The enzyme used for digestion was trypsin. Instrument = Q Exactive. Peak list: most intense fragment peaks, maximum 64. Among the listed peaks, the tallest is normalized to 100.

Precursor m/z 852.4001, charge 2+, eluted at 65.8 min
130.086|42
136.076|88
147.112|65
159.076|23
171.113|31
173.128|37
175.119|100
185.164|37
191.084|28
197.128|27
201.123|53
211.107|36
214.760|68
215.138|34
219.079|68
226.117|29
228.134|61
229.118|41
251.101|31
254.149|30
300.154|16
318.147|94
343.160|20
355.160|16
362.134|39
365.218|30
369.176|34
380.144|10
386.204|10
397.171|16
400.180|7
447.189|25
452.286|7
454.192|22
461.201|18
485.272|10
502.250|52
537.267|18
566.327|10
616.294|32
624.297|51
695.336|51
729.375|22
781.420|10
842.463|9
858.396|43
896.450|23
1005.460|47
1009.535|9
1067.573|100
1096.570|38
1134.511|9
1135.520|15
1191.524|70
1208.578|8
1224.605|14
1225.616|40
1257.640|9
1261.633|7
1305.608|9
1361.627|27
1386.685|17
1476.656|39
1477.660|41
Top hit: VQN[+0.9840]GLGEFYASGDFAK
Estimated probability: 99%
Precursor mass error: +1.0 ppm
Share of listed intensity explained: 38%
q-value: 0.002
Observed mass: 1702.786 Da
Residues whose order the peaks leave open: V1-Q2, G12-D13, F14-A15
Assigned peaks: [(147.112, "y1"), (365.218, "y3"), (537.267, "y5"), (624.297, "y6"), (695.336, "y7"), (858.396, "y8"), (1005.460, "y9"), (1134.511, "y10"), (1191.524, "y11"), (1361.627, "y13"), (1476.656, "y14"), (228.134, "b2"), (343.160, "b3"), (400.180, "b4"), (130.086, "y1-NH3"), (201.123, "y2-NH3"), (211.107, "b2-NH3"), (300.154, "internal-LGE"), (136.076, "immonium Y"), (1477.660, "y14 isotope")]